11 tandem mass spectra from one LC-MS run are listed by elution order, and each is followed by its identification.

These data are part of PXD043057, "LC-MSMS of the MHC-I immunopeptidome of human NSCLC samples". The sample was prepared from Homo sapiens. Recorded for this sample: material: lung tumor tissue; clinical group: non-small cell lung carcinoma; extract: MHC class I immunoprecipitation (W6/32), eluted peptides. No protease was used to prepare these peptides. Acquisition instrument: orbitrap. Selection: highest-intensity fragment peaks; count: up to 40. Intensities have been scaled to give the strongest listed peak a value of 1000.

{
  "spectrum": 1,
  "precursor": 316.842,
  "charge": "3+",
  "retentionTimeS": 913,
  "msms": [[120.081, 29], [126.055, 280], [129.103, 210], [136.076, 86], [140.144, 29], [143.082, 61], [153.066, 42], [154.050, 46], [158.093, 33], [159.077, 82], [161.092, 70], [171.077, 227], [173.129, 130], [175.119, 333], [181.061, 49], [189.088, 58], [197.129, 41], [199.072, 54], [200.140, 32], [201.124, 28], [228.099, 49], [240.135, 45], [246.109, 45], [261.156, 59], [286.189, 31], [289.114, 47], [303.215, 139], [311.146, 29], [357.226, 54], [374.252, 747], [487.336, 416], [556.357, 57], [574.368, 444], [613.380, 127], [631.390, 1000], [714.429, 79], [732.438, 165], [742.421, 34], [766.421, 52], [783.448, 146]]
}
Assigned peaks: y1+ +R = 175.119 | y2+ +K = 303.215 | y3+ +A = 374.252 | y4+ +I = 487.336 | y5+ +S = 574.368 | y6+ +G = 631.390 | y7+ +T = 732.438 | y1-NH3+ = 158.093 | y2-NH3+ = 286.189 | y3-NH3+ = 357.226 | y5-H2O+ = 556.357 | y6-H2O+ = 613.380 | y7-H2O+ = 714.429 | b2-H2O+ = 199.072 | a2+ = 189.088 | internal TG = 159.077 | internal SI-CO = 173.129 | internal AK = 200.140 | internal SI = 201.124 | internal STG-H2O = 228.099 | internal STG = 246.109
Call: ESTGSIAKR
ID confidence: 99%
Alternative assignments: none in contention
Share of listed intensity explained: 72% | Bond coverage: 7 of 8 | Protein: Fructose-bisphosphate aldolase A (ALDOA, P04075) | Taxon: Homo sapiens | Residues the ladder does not order: E1-S2

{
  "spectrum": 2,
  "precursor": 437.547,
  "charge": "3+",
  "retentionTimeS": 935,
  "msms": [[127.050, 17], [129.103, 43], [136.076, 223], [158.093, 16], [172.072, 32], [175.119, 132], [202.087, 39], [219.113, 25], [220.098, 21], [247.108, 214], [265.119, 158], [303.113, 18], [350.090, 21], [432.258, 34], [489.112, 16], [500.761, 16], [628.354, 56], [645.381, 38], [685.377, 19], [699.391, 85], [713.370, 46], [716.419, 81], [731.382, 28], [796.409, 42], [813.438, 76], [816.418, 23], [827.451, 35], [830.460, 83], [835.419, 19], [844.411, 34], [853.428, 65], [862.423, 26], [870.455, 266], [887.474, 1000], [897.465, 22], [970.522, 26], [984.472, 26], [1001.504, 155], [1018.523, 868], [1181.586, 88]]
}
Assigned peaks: y1+ +R = 175.119 | y3+ +KE = 432.258 | y5+ +GR = 645.381 | y6+ +A = 716.419 | y7+ +N = 830.460 | y9+ +MG = 1018.523 | y10+ +Y = 1181.586 | y1-NH3+ = 158.093 | y5-NH3+ = 628.354 | y6-NH3+ = 699.391 | y7-NH3+ = 813.438 | y8-NH3+ = 870.455 | y9-NH3+ = 1001.504 | y9-H2O++ = 500.761 | a2+ = 265.119 | internal GN = 172.072 | internal MGN = 303.113 | Imm-Y = 136.076
Call: EYMGNAGRKER
ID confidence: 99%
Alternative assignments: none in contention
Share of listed intensity explained: 57% | Bond coverage: 7 of 10 | Protein: Catenin alpha-1 (CTNNA1, P35221) | Taxon: Homo sapiens | Residues the ladder does not order: M3-G4, G7-R8, K9-E10

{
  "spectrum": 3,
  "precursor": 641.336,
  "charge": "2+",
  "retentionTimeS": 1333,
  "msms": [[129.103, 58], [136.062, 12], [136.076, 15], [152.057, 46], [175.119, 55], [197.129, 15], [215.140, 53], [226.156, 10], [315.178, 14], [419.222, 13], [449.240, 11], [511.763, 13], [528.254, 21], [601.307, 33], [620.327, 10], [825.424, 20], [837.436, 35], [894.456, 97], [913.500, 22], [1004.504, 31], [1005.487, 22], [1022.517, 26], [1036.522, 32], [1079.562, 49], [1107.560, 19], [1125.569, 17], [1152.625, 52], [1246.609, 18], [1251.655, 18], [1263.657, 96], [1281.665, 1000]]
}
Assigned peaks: y1+ +R = 175.119 | y6+ = 601.307 | y11+ = 1152.625 | b8+ = 825.424 | b10+ +PN = 1036.522 | b11+ +A = 1107.560 | y8-NH3+ = 837.436 | y8-NH3++ = 419.222 | y9-NH3+ = 894.456 | y10-NH3+ = 1022.517 | y10-NH3++ = 511.763 | a2+ = 215.140 | a11+ = 1079.562 | parent+ = 1281.665
Call: ELQGPRGSPNAR
ID confidence: 90%
Alternative assignments: none in contention
Share of listed intensity explained: 77% | Bond coverage: 5 of 11 | Protein: Nucleolin (NCL, P19338) | Taxon: Homo sapiens | Residues the ladder does not order: L2-R6, G7-S8, P9-N10

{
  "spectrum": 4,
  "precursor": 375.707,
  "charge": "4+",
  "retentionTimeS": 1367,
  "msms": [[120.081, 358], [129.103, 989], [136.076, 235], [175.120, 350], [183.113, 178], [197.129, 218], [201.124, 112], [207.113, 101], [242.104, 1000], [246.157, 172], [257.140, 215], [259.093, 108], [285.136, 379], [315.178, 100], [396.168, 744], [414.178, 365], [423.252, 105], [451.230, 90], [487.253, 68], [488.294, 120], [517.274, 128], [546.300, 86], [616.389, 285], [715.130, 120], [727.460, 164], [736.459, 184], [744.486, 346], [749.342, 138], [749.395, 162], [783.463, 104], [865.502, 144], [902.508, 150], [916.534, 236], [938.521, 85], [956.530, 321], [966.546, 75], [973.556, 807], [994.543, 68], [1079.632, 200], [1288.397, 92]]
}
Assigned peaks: y4+ = 488.294 | y5+ +K = 616.389 | y6+ +K = 744.486 | y8+ +GD = 916.534 | y9+ +G = 973.556 | b2+ +HF = 285.136 | b3+ +E = 414.178 | y6-NH3+ = 727.460 | y9-NH3+ = 956.530 | b3-H2O+ = 396.168 | a2+ = 257.140 | Imm-F = 120.081
Call: HFELGGDKKRKGQ
ID confidence: 99%
Alternative assignments: none in contention
Share of listed intensity explained: 44% | Bond coverage: 7 of 12 | Residues the ladder does not order: H1-F2, G6-D7, R10-Q13

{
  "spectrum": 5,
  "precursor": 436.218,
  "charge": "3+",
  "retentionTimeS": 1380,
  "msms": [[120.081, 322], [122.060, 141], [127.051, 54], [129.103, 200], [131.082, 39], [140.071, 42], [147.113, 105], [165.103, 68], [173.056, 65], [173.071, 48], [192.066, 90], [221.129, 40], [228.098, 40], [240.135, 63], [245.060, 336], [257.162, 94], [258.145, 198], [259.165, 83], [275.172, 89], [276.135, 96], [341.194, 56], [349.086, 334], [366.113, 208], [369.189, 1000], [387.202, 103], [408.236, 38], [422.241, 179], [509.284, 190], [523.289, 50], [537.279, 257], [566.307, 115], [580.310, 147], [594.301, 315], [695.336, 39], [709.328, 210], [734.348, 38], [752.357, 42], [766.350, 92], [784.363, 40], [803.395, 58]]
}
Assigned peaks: y1+ +K = 147.113 | y2+ +Q = 275.172 | y3+ +F = 422.241 | y4+ +T = 523.289 | y5+ +G = 580.310 | y6+ +D = 695.336 | y7+ +G = 752.357 | b3+ +ETR = 387.202 | b8+ = 784.363 | y1-H2O+ = 129.103 | y2-H2O+ = 257.162 | y2-NH3+ = 258.145 | y7-H2O+ = 734.348 | b3-H2O+ = 369.189 | b5-H2O+ = 537.279 | b6-H2O+ = 594.301 | b7-H2O+ = 709.328 | b8-H2O+ = 766.350 | internal GD = 173.056 | internal FQ = 276.135 | Imm-F = 120.081
Call: ETRPAGDGTFQK
ID confidence: 99%
Alternative assignments: none in contention
Share of listed intensity explained: 64% | Bond coverage: 8 of 11 | Residues the ladder does not order: E1-R3, P4-A5

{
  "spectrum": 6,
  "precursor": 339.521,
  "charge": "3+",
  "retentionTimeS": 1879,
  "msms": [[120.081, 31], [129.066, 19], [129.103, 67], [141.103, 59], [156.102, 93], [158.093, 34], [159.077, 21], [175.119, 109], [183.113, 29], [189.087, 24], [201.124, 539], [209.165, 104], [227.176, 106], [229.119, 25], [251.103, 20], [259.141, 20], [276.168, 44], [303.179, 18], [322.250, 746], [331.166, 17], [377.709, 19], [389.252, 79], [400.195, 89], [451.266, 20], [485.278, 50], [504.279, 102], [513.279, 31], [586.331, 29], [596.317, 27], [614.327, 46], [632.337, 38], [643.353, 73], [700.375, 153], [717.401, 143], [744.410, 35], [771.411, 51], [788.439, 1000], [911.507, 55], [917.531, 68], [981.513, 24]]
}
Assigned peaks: y1+ +R = 175.119 | y2+ +T = 276.168 | y3+ +I = 389.252 | y4+ +D = 504.279 | y6+ +GR = 717.401 | y7+ +A = 788.439 | y8++ +I = 451.266 | b2+ +DI = 229.119 | b5+ +AGR = 513.279 | y1-NH3+ = 158.093 | y2-NH3+ = 259.141 | y5-NH3+ = 643.353 | y6-NH3+ = 700.375 | y7-NH3+ = 771.411 | a2+ = 201.124 | internal AG = 129.066 | internal AGRD = 400.195
Call: DIAGRDITR
ID confidence: 99%
Alternative assignments: none in contention
Share of listed intensity explained: 59% | Bond coverage: 7 of 8 | Protein: Actin-related protein 2 (ACTR2, P61160) | Taxon: Homo sapiens | Residues the ladder does not order: G4-R5

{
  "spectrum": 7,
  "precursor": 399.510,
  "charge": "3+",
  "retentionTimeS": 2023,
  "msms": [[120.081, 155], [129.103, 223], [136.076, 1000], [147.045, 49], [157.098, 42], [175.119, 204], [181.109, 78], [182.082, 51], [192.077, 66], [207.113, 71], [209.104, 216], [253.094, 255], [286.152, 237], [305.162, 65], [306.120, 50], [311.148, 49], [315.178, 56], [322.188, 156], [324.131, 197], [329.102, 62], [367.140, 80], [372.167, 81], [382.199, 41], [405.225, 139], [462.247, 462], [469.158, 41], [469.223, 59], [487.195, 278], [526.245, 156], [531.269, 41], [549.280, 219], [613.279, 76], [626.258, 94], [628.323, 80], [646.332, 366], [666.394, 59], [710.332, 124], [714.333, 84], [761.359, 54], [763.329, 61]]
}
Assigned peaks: y1+ +R = 175.119 | y2+ +F = 322.188 | y3+ +M(+15.99) = 469.223 | y4+ +G = 526.245 | y5+ +S = 613.279 | y6+ +P = 710.332 | b3+ +YAH = 372.167 | b4+ +D = 487.195 | y2-NH3+ = 305.162 | y3-CH4SO+ = 405.225 | y4-CH4SO+ = 462.247 | y5-CH4SO+ = 549.280 | y6-CH4SO+ = 646.332 | y7-CH4SO+ = 761.359 | a2+ = 207.113 | internal AH-CO = 181.109 | internal AH = 209.104 | internal HD = 253.094 | internal AHD = 324.131 | Imm-F = 120.081 | Imm-Y = 136.076
Call: YAHDPSGM(+15.99)FR
ID confidence: 99%
Alternative assignments: none in contention
Share of listed intensity explained: 75% | Bond coverage: 7 of 9 | Protein: Tensin-1 (TNS1, Q9HBL0) | Taxon: Homo sapiens | Residues the ladder does not order: Y1-H3

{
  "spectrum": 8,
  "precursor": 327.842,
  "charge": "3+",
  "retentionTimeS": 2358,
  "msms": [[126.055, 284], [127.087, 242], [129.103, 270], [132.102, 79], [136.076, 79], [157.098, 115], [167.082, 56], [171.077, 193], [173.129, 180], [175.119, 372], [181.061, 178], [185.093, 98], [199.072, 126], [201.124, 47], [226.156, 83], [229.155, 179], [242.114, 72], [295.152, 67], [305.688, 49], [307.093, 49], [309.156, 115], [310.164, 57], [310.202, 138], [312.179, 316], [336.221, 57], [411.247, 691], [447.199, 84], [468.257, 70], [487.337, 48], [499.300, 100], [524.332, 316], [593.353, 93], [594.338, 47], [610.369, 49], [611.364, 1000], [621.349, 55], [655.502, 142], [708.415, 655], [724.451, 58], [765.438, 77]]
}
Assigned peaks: y1+ +R = 175.119 | y2+ +H = 312.179 | y3+ +V = 411.247 | y4+ +I = 524.332 | y5+ +S = 611.364 | y6+ +P = 708.415 | y7+ +G = 765.438 | y2-NH3+ = 295.152 | y5-H2O+ = 593.353 | y5-NH3+ = 594.338 | b2-H2O+ = 199.072 | internal PS-CO = 157.098 | internal PS-H2O = 167.082 | internal SI-CO = 173.129 | internal PS = 185.093 | internal SI = 201.124 | internal SGP = 242.114
Call: ESGPSIVHR
ID confidence: 99%
Alternative assignments: none in contention
Share of listed intensity explained: 62% | Bond coverage: 7 of 8 | Residues the ladder does not order: E1-S2

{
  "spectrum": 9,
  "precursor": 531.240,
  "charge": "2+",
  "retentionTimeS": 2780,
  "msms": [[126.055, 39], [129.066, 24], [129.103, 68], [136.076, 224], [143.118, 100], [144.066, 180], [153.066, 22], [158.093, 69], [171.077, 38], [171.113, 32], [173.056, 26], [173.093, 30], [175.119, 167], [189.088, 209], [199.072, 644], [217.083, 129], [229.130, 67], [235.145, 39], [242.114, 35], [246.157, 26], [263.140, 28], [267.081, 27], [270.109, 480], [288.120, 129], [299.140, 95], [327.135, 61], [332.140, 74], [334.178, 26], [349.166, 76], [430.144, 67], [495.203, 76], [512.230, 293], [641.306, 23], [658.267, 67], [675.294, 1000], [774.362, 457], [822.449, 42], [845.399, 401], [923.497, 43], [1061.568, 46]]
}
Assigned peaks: y1+ +R = 175.119 | y2+ +A = 246.157 | y3+ +C = 349.166 | y4+ +Y = 512.230 | y5+ +Y = 675.294 | y6+ +V = 774.362 | y7+ +A = 845.399 | b2+ +DT = 217.083 | b3+ +A = 288.120 | y1-NH3+ = 158.093 | y2-NH3+ = 229.130 | y3-NH3+ = 332.140 | y4-NH3+ = 495.203 | y5-NH3+ = 658.267 | b2-H2O+ = 199.072 | b3-H2O+ = 270.109 | a2+ = 189.088 | internal AV-CO = 143.118 | internal AV = 171.113 | internal TA = 173.093 | internal VY-CO = 235.145 | internal VY = 263.140 | internal YC = 267.081 | internal YY-CO = 299.140 | internal YY = 327.135 | internal AVY = 334.178 | internal YYC = 430.144 | Imm-Y = 136.076
Call: DTAVYYCAR
ID confidence: 99%
Alternative assignments: none in contention
Share of listed intensity explained: 90% | Bond coverage: 7 of 8 | Residues the ladder does not order: D1-T2

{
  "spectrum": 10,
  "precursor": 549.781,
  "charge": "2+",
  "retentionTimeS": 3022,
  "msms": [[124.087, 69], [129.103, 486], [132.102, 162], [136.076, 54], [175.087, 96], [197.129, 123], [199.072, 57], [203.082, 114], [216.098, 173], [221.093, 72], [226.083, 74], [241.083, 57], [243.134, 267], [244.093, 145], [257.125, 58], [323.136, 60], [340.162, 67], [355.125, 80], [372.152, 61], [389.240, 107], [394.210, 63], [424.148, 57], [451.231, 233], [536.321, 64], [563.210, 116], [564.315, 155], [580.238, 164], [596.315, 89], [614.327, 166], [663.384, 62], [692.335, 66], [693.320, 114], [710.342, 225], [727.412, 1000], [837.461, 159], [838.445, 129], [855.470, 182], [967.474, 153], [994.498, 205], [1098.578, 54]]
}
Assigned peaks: y1+ +I = 132.102 | y6+ = 727.412 | y7+ +Q = 855.470 | b2+ +NE = 244.093 | b3+ +Q = 372.152 | y2-H2O+ = 243.134 | y7-H2O+ = 837.461 | y7-NH3+ = 838.445 | b2-H2O+ = 226.083 | b3-NH3+ = 355.125 | a2+ = 216.098 | internal QPN = 340.162 | internal PNRVE = 596.315
Call: NEQPNRVEI
ID confidence: 90%
Alternative assignments: none in contention
Share of listed intensity explained: 44% | Bond coverage: 3 of 8 | Residues the ladder does not order: N1-E2, P4-E8

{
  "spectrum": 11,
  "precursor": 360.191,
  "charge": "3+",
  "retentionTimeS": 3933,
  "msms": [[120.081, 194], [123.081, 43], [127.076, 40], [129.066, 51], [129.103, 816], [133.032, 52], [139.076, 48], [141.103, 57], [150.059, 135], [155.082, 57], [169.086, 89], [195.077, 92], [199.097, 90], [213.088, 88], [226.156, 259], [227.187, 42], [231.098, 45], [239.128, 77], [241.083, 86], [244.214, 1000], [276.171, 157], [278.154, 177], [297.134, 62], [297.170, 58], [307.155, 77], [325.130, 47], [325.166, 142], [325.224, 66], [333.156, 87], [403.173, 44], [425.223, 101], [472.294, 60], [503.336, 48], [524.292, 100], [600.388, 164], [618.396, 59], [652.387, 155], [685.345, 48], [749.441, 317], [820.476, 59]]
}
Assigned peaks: y1+ +M = 150.059 | y2+ +K = 278.154 | y3+ +F = 425.223 | y4+ +V = 524.292 | y5+ +K = 652.387 | y6+ +P = 749.441 | y7+ +A = 820.476 | b2-H2O+ = 241.083 | a2+ = 231.098 | internal PKV = 325.224 | internal PKVF = 472.294 | internal KVFK = 503.336 | internal PKVFK = 600.388 | Imm-F = 120.081
Call: EEAPKVFKM
ID confidence: 99%
Alternative assignments: none in contention
Share of listed intensity explained: 32% | Bond coverage: 7 of 8 | Protein: Complex I assembly factor TMEM126B, mitochondrial (TMEM126B, Q8IUX1) | Taxon: Homo sapiens | Residues the ladder does not order: none